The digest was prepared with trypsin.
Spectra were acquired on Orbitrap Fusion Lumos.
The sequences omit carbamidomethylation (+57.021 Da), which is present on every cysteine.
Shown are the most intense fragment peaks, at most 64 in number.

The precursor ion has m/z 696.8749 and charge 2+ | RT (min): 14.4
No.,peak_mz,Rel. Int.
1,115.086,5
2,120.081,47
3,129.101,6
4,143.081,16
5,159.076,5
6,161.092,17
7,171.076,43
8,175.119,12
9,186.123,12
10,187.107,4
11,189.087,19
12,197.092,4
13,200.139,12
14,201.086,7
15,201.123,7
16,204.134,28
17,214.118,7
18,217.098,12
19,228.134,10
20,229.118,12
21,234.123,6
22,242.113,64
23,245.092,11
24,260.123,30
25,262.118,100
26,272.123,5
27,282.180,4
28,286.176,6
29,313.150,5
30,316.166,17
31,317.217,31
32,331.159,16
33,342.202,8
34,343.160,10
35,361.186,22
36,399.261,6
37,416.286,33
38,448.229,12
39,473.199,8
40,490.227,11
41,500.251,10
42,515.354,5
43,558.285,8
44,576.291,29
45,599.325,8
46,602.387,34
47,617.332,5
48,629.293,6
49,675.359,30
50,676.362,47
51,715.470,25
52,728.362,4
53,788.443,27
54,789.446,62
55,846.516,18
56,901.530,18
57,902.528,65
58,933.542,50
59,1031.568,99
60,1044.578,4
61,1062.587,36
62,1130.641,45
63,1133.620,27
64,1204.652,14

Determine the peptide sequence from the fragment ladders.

The precursor ion (m/z 696.8749, charge 2+) has a neutral mass of 1391.735 Da.

The y ions, taken from the C-terminus, build up from water plus a proton (19.018):
y2 204.134: +185.116 = a gap that fits G + K (order open)
y3 317.217: +113.083 = L/I
y4 416.286: +99.069 = V
y5 515.354: +99.068 = V
y6 602.387: +87.033 = S
y7 715.470: +113.083 = L/I
y8 846.516: +131.046 = M
y9 933.542: +87.026 = S
y10 1062.587: +129.045 = E
y11 1133.620: +71.033 = A
y12 1204.652: +71.032 = A
From the final y ion to the whole peptide (MH+): 188.09 = a gap that fits S + T (order open)

In the b series, reading runs from the N-terminus and begins at a proton (1.007):
b2 189.087: +188.080 = a gap that fits G + M, or S + T (order open)
b3 260.123: +71.036 = A
b4 331.159: +71.036 = A

Combined: [188.080 Da]AAESMLSVVL[185.116 Da]. These steps give only the mass of each gap. I and L are not distinguished.

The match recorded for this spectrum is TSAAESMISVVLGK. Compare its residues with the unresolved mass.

188.080 Da is TS, whose residues add up to 188.080.
185.116 Da is GK, whose residues add up to 185.116.
Its calculated mass is 1391.733 Da, and the precursor gives 1391.735.

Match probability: 99%
Assignments: 129.101 -> y1-H2O; 161.092 -> a2; 171.076 -> b2-H2O; 186.123 -> y2-H2O; 187.107 -> y2-NH3; 189.087 -> b2; 204.134 -> y2; 242.113 -> b3-H2O; 260.123 -> b3; 272.123 -> AAE internal; 286.176 -> SVV internal; 313.150 -> b4-H2O; 317.217 -> y3; 331.159 -> b4; 399.261 -> y4-NH3; 416.286 -> y4; 515.354 -> y5; 602.387 -> y6; 715.470 -> y7; 846.516 -> y8; 933.542 -> y9; 1044.578 -> y10-H2O; 1062.587 -> y10; 1133.620 -> y11; 1204.652 -> y12